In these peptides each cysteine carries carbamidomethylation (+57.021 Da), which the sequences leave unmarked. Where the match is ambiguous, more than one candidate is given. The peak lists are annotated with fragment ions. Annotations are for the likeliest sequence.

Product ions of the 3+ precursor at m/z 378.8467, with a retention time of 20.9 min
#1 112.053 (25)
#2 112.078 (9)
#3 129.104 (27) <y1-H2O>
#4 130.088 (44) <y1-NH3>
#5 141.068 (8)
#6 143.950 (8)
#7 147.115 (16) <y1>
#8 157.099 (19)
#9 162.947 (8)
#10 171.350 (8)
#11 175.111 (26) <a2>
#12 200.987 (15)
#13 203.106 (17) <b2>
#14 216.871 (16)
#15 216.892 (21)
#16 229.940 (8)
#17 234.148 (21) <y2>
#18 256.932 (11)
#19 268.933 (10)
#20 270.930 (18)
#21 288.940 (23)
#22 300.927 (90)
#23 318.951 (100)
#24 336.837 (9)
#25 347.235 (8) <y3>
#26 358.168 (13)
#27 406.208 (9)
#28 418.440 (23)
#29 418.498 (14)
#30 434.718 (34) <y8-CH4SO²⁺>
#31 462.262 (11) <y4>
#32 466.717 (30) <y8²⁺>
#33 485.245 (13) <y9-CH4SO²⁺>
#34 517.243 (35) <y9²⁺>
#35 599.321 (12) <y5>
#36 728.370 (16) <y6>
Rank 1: TTGM[Oxidation]EHDLSK
How sure: 0.99
Monoisotopic mass: 1133.5023 Da; Intensity explained: 40%; Bonds covered: 8 of 9; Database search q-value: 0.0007; Source protein: Flavocytochrome c (RAK27_07835, A0AAW9K2B2); Position in protein: 420-429; Neutral mass: 1133.518 Da

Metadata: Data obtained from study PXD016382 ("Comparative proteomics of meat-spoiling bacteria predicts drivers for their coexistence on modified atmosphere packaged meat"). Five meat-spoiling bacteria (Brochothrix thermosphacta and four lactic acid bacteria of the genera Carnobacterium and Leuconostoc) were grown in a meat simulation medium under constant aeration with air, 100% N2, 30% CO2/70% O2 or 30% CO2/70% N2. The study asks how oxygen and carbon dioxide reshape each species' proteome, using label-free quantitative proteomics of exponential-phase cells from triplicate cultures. Conditions of this sample: material: bacterial cells; medium: meat simulation medium; time: exponential growth phase. The proteins had been digested by trypsin. The peptide ions were fragmented by HCD; the mass spectrometer was Q Exactive HF-X.